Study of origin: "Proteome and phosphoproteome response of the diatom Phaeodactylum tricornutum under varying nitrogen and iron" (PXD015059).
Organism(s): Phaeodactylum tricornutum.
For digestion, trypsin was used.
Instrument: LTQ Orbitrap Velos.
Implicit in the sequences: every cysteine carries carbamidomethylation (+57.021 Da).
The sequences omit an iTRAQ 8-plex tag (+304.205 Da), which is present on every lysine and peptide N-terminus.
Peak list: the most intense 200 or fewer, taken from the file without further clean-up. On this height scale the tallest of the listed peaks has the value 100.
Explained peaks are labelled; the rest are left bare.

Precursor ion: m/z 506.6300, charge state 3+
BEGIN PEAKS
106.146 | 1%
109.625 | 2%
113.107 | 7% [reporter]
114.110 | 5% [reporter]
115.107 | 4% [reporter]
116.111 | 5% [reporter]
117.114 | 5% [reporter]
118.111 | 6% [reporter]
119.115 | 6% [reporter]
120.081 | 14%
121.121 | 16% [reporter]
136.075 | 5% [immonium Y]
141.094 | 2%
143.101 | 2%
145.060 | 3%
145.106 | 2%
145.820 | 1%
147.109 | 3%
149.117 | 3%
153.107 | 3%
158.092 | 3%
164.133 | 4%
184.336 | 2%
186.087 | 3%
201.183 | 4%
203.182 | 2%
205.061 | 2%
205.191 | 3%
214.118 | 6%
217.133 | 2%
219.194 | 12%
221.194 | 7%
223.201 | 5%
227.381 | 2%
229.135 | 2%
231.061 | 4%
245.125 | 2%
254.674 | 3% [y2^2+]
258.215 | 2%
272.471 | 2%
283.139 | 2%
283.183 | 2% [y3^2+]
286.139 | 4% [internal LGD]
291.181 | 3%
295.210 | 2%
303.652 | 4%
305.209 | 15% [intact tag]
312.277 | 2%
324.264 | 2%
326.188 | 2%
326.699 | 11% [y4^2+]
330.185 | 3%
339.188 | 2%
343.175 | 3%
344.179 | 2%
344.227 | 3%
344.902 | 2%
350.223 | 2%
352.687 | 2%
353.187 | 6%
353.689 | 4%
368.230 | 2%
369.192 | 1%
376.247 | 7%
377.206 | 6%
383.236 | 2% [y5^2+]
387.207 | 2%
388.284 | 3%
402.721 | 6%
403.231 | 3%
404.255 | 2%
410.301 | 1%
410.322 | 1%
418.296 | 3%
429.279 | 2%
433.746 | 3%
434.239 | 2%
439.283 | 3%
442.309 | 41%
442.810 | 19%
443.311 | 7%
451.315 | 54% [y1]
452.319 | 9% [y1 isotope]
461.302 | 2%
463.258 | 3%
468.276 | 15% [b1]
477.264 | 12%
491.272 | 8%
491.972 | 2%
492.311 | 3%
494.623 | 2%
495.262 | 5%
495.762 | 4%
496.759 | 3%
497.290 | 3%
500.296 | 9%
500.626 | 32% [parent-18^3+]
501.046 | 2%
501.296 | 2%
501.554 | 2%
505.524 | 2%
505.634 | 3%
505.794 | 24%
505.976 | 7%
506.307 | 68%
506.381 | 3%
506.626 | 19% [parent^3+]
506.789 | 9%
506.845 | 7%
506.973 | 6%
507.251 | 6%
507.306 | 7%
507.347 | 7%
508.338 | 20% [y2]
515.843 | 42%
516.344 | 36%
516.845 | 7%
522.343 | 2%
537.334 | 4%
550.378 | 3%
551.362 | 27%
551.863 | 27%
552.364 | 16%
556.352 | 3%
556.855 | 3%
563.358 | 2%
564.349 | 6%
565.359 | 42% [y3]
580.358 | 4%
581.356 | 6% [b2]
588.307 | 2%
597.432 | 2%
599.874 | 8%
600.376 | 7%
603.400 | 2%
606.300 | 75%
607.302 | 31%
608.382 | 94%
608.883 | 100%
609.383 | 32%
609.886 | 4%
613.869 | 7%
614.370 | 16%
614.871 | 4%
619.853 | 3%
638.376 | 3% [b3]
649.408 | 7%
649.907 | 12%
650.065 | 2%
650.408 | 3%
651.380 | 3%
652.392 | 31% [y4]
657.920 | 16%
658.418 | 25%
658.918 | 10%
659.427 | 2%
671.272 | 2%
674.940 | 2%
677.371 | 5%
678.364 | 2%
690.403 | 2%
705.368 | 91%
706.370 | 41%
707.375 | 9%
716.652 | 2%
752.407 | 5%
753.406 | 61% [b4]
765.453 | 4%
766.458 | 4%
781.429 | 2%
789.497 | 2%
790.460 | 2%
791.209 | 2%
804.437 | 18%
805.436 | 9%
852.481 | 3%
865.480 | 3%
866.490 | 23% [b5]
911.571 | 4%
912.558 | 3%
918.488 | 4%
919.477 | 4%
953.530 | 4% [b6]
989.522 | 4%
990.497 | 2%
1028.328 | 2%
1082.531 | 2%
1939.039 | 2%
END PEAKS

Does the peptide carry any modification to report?
No.

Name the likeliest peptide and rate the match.
YLGDLSGGK
Confidence: high